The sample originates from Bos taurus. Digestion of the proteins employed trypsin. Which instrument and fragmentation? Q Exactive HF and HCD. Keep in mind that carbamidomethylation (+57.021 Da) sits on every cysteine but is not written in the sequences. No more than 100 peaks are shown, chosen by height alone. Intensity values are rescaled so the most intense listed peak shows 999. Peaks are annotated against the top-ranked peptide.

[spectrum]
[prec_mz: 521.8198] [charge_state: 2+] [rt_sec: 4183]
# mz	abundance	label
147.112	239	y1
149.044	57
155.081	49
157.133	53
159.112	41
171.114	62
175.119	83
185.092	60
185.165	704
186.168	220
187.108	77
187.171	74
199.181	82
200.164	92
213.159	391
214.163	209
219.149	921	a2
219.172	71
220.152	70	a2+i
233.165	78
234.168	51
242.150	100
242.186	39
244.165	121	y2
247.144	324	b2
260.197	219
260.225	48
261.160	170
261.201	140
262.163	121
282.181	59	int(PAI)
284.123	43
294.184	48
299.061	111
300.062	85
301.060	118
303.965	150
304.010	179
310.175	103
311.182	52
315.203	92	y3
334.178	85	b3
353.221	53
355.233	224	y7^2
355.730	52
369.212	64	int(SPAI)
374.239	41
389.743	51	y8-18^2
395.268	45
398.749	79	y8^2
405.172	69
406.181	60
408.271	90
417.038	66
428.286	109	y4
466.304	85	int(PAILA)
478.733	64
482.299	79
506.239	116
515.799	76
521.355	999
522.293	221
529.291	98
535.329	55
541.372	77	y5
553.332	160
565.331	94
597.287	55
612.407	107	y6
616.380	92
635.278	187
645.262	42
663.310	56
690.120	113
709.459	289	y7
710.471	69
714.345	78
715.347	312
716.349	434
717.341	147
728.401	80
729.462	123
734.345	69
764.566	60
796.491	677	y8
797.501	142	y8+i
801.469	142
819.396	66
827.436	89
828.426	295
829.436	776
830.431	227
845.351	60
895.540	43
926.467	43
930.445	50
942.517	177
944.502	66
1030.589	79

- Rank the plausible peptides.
  FVSPAILAPK 99%
Apparently also in the isolation window: GHYTEGAELVDSVLDVVRK, charge 4, m/z 522.52; its peaks: y5 616.380, b6 645.262, y6 729.462, y9 1030.589